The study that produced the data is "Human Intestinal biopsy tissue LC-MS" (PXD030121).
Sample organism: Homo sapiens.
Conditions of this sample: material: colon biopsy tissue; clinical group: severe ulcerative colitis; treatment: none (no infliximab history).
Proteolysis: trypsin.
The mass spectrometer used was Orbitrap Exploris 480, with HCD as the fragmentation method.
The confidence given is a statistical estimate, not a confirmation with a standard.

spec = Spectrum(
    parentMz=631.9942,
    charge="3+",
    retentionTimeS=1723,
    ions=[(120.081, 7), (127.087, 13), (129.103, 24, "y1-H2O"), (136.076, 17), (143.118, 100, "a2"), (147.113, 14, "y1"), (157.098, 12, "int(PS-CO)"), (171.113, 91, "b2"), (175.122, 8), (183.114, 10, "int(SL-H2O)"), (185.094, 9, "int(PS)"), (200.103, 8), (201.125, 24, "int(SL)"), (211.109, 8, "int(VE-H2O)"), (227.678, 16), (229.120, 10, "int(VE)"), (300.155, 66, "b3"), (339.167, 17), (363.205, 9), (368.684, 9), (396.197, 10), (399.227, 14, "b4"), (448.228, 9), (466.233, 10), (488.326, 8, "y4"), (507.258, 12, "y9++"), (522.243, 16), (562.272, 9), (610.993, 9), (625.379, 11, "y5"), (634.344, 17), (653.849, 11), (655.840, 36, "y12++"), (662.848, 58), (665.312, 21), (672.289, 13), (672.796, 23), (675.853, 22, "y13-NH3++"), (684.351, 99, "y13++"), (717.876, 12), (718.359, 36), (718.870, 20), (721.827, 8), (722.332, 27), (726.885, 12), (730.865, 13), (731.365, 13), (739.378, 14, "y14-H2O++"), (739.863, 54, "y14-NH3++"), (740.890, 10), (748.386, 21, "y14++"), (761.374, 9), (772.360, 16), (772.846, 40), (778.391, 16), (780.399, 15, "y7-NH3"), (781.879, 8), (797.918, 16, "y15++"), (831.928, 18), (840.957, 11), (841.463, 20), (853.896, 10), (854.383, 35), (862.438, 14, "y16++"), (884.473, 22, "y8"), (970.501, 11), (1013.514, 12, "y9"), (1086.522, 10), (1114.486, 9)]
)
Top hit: AVEVQGPSLESGDHGK[Carbamyl]IK (high, 85%)
Calculated mass: 1892.9592 Da; Precursor mass error: +0.8 ppm; Explained intensity: 52%; Bond coverage: 10 of 17; Taxon: Homo sapiens; Precursor neutral mass: 1892.961 Da; Stretches of unproven order: A1-V2, P7-L9, S11-D13, G15-I17